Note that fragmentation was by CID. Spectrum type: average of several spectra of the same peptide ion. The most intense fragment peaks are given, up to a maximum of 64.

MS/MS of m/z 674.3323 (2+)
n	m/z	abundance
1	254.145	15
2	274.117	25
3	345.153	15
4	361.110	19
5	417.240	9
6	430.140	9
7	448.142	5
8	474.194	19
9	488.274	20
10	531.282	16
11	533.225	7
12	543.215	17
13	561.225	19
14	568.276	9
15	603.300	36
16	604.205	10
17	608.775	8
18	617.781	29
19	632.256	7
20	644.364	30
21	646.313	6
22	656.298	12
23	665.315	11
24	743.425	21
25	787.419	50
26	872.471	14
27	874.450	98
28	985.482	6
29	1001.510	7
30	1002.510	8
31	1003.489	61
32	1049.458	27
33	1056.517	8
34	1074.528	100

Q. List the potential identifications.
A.
#1 LC(cam)AESIADAELR [99%]

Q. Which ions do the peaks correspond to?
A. y10 at 1074.528, y8 at 874.450, y9 at 1003.489, y7 at 787.419, y5 at 603.300, y11++ at 617.781, b2 at 274.117, y4 at 488.274, b5 at 561.225, internal-C(cam)AE at 361.110, b4 at 474.194, b5-H2O at 543.215, b3 at 345.153, b6-H2O at 656.298, parent-H2O++ at 665.315, y3 at 417.240, y11-H2O++ at 608.775, y10-H2O at 1056.517, a5 at 533.225, y9-H2O at 985.482, internal-C(cam)AES at 448.142